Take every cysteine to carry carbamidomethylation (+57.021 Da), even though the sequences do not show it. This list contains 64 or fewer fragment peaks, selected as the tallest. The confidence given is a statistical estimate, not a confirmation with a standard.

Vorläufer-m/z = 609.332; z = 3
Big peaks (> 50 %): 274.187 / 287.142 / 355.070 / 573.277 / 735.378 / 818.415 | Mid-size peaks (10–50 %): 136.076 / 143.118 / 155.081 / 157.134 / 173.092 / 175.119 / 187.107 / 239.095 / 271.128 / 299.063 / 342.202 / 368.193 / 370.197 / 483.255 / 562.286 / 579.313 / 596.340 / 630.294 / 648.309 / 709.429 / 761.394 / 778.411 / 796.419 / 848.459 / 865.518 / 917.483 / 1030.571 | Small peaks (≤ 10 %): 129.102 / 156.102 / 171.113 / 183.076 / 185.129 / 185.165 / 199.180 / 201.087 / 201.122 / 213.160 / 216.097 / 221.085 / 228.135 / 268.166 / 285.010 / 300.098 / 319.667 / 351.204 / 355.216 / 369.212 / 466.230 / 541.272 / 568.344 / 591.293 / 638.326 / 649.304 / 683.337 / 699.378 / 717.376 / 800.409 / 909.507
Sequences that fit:
1. EAPGLTNILVGLGW[+15.9949]DVR (0.75)
2. none of these (0.25)
Observed mass: 1824.974 Da
Ions assigned: y2+ = 274.187, y4-H2O+ = 573.277, y7+ = 818.415, y4-H2O++ = 287.142, int. PGLTNI = 596.340, y8+ = 917.483, y5+ = 648.309, y1+ = 175.119, a2+ = 173.092, b8-H2O+ = 778.411, int. PG = 155.081, int. PGLTN = 483.255, b8+ = 796.419, int. GL-CO = 143.118, y9+ = 1030.571, y6+ = 761.394, y5-H2O+ = 630.294, int. GL = 171.113, b2+ = 201.087, y4+ = 591.293, int. TN = 216.097, b7+ = 683.337, int. NI = 228.135, int. LV-CO = 185.165, b2-H2O+ = 183.076, int. PGLT = 369.212, int. PGL = 268.166, y7-H2O+ = 800.409, int. LV = 213.160, b9+ = 909.507

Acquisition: The sample derives from Frankia alni ACN14a. The sample: strain: ACN14a. Digestion was done with trypsin. Spectra from Q Exactive.